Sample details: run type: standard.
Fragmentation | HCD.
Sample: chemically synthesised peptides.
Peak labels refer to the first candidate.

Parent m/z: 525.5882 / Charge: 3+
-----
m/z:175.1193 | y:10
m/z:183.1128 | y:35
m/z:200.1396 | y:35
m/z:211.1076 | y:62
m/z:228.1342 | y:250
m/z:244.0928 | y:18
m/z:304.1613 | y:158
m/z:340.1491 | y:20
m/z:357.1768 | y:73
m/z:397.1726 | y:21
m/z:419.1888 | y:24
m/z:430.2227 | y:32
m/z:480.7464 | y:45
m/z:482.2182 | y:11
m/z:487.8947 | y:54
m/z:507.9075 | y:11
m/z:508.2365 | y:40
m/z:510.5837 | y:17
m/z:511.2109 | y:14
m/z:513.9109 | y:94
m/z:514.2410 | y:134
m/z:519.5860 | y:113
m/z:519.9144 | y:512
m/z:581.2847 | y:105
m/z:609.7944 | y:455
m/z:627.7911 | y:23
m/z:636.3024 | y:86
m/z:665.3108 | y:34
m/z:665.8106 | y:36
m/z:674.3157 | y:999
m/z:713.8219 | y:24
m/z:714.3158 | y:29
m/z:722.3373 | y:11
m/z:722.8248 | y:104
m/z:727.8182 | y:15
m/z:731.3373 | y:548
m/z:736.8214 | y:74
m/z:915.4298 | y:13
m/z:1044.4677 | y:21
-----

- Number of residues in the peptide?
  Residue count: 14.

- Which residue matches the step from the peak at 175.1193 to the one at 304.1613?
  The gap equals 129.0420 and corresponds to glutamate (E), which has a residue mass of 129.0426.

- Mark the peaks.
  175.12 (y1) | 304.16 (y2) | 419.19 (y3) | 430.22 (y7^2) | 480.75 (y8^2) | 581.28 (y10^2) | 609.79 (y11^2) | 674.32 (y12^2) | 731.34 (y13^2) | 487.89 (y13^3) | 228.13 (b2) | 357.18 (b3) | 636.30 (b12^2) | 665.31 (y12-18^2) | 722.34 (y13-18^2) | 722.82 (y13-17^2) | 211.11 (b2-17) | 340.15 (b3-17) | 397.17 (b4-17) | 511.21 (b5-17) | 627.79 (b12-17^2) | 200.14 (a2) | 519.59 (parent-18^3) | 519.91 (parent-17^3) | 244.09 (internal-NE) | 665.81 (y12-18^2 M+1)

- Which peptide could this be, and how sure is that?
  LNEGNSTGRNIDER
Assignment confidence: near certain, 99%